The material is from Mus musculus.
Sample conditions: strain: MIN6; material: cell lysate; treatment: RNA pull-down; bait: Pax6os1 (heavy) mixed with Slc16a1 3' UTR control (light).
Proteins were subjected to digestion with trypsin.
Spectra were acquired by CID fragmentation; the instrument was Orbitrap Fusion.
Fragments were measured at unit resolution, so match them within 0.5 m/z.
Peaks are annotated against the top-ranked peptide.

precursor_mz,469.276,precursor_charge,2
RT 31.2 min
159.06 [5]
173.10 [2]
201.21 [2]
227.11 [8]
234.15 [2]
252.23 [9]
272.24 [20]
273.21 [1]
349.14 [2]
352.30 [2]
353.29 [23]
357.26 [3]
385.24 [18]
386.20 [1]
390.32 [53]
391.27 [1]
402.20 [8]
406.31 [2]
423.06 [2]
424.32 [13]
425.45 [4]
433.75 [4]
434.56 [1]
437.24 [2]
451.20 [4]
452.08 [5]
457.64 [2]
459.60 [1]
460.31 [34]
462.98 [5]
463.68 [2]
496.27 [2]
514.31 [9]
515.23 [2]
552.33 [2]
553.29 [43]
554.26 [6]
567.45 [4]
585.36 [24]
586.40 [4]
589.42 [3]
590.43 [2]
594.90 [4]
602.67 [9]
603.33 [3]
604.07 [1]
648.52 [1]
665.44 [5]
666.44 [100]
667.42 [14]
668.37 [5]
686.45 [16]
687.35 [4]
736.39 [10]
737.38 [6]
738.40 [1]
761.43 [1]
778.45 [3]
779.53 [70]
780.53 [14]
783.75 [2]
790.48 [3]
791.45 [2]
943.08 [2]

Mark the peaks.
159.06: b2+, 234.15: y2-H2O+, 252.23: y2+, 272.24: b3+, 353.29: y3+, 357.26: a4+, 385.24: b4+, 386.20: b4+ isotope, 390.32: y7++, 424.32: y4+, 425.45: y4+ isotope, 460.31: precursor-H2O++, 496.27: b5-H2O+, 514.31: b5+, 515.23: b5+ isotope, 553.29: y5+, 554.26: y5+ isotope, 567.45: b6-H2O+, 585.36: b6+, 586.40: b6+ isotope, 666.44: y6+, 667.42: y6+ isotope, 686.45: b7+, 687.35: b7+ isotope, 779.53: y7+, 780.53: y7+ isotope

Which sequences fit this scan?
1. SAILEATPK(+8.01) 99%

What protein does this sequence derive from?
Ribosome-binding protein 1 (Rrbp1, Q99PL5), residues 167 to 175.

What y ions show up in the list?
y2, y3, y4, y5, y6 and y7.

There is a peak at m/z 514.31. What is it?
The annotation at m/z 514.31 is b5+, which stands for the first 5 residues (SAILE), charge 1+.